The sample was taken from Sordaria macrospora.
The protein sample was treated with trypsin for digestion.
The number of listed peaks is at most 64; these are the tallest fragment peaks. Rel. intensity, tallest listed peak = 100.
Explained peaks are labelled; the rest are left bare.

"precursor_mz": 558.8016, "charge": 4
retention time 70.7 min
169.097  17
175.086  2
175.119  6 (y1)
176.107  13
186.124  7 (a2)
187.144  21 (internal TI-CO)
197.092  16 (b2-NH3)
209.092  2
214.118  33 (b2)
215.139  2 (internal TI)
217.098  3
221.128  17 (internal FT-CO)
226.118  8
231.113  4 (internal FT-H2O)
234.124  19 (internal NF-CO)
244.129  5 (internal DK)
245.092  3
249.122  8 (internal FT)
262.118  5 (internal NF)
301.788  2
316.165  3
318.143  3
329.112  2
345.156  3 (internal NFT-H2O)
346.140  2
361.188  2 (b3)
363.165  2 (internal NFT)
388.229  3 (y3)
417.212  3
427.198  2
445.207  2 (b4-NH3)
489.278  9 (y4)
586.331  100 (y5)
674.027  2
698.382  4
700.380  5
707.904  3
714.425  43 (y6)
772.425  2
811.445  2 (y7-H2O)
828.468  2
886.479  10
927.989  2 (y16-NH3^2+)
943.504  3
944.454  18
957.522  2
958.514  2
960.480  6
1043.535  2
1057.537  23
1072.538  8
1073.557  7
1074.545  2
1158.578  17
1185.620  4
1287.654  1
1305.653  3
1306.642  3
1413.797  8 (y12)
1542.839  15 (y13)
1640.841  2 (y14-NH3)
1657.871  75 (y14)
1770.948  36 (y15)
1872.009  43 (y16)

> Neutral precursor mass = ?
2231.177 Da, the result of (m/z minus 1.00728) times 4.

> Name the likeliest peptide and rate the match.
VNFTIDEIRALMDKPTNVR - 99%